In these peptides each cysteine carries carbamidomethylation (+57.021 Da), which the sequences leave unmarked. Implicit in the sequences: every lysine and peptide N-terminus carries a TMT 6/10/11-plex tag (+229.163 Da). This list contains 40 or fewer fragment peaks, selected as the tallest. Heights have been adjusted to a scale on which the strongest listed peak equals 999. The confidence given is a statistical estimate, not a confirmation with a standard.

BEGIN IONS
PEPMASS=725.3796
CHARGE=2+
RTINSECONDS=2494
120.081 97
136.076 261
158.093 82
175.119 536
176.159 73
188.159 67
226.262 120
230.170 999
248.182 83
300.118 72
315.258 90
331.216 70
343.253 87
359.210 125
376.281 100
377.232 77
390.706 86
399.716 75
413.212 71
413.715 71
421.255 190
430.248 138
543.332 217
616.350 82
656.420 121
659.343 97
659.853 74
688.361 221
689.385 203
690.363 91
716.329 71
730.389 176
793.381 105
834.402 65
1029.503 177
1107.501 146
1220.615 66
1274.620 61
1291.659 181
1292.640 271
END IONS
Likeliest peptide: IGSENPSDVFR
Conf.: confident
PTMs: only the fixed ones
Monoisotopic mass: 1448.7462 Da
Precursor mass error: -1.1 ppm
Intensity explained: 47%
Bonds covered: 5 of 10
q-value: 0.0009
Protein match: Ubiquitin carboxyl-terminal hydrolase 13 (USP13, Q92995)
Neutral mass: 1448.745 Da
Fragment ions:
ion	m/z
immonium F	120.081
y1-NH3	158.093
y1	175.119
tag ion	230.170
int PSD	300.118
a1	315.258
b1	343.253
y3	421.255
b4	616.350
b5	730.389
y7	834.402
b8	1029.503
y10	1107.501

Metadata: Origin (species): Homo sapiens. Experimental condition: strain: SaOS-2; material: osteosarcoma cells; tmt mix: MST4 overexpression and empty vector control, three replicates each. Digested with trypsin. How were the spectra acquired? On Orbitrap Fusion, using HCD.